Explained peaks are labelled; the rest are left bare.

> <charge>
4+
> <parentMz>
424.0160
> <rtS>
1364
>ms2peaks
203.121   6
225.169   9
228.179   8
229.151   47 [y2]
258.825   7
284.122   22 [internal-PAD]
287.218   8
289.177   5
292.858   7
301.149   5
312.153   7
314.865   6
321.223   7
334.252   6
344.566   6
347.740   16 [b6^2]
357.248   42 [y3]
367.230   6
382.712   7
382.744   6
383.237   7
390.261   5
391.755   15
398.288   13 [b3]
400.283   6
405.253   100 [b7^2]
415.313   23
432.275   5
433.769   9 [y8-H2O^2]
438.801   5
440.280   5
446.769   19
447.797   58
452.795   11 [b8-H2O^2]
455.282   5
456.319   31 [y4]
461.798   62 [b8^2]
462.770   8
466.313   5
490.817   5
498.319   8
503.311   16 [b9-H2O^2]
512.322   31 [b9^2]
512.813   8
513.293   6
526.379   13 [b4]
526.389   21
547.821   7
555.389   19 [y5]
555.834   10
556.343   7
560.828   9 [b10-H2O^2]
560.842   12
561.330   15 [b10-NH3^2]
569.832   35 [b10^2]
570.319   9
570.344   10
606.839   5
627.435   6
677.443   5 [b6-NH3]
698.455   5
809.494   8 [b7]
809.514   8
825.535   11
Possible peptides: {"RLKKPADITDVVKPI": "near certain"}
PTMs: none | Chemical formula: C77H137N21O21 | Calculated mass: 1692.0298 Da | Mass error: +3.0 ppm | Intensity explained: 55% | Bond coverage: 10 of 14 | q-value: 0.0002

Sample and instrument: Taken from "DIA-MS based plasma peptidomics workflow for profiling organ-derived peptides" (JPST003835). The origin of the sample is Mus musculus. Experimental condition: material: pancreas; extract: endogenous peptide extract. These are peptides measured without any protease digest. Instrument | timsTOF HT.